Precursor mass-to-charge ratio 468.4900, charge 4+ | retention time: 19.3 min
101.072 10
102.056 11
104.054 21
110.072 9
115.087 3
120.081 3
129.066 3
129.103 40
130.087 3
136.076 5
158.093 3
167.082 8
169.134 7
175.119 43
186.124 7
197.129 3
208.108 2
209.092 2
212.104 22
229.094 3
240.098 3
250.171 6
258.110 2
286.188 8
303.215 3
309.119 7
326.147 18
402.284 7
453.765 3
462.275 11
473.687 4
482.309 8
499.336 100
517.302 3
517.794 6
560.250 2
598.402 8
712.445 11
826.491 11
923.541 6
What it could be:
1) MGKENMEQPNNVPVKR (good, 90%)
Formula: C77H131N25O25S2
Calculated mass: 1869.9189 Da
From protein: Inactive phospholipase C-like protein 2 (PLCL2, Q9UPR0)
Taxon: Homo sapiens
Neutral mass: 1869.931 Da
Residues the ladder does not order: M1-N5, M6-Q8
Peak labels:
499.336	y4
175.119	y1
212.104	PN internal
104.054	imm(M)
326.147	PNN internal
462.275	y8++
712.445	y6
102.056	imm(E)
826.491	y7
101.072	imm(Q)
482.309	y4-NH3
598.402	y5
286.188	y2-NH3
186.124	GK internal
402.284	y3
169.134	VP-CO internal
250.171	y4++
517.794	y9-NH3++
923.541	y8
303.215	y2
229.094	NN internal
240.098	EQ-H2O internal
197.129	VP internal
453.765	y8-NH3++
158.093	y1-NH3
258.110	EQ internal
560.250	b5

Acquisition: Taxonomy: Homo sapiens. Conditions of this sample: material: peripheral blood mononuclear cells; treatment: untreated control; extract: cytoplasmic proteins; method: LC-MS/MS, Q Exactive. The peptides come from proteins digested with trypsin. Fragmentation mode: HCD.